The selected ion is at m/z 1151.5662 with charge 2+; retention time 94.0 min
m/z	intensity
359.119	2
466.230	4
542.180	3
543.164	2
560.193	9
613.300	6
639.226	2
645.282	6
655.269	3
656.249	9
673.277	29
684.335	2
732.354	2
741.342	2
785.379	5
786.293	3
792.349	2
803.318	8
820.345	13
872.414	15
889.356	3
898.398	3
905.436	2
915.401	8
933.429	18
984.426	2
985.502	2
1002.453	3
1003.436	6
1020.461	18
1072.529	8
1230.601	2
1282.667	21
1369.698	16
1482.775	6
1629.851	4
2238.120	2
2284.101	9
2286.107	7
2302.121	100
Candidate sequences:
- SNDENLFLSPISISTAFAM(ox)TK (about even)
- SNDENIFLSPISISTAFAM(ox)TK (about even)
Precursor neutral mass: 2301.118 Da
Peak labels, taking the likeliest candidate: 359.119 NDE internal; 466.230 y4; 542.180 b5-H2O; 543.164 b5-NH3; 560.193 b5; 613.300 y5; 645.282 a6; 655.269 b6-H2O; 656.249 b6-NH3; 673.277 b6; 684.335 y6; 785.379 y7; 792.349 a7; 803.318 b7-NH3; 820.345 b7; 872.414 y8; 905.436 a8; 933.429 b8; 985.502 y9; 1002.453 b9-H2O; 1003.436 b9-NH3; 1020.461 b9; 1072.529 y10; 1230.601 b11; 1282.667 y12; 1369.698 y13; 1482.775 y14; 1629.851 y15; 2302.121 p

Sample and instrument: Cleavage enzyme: trypsin. MS instrument: timsTOF Pro.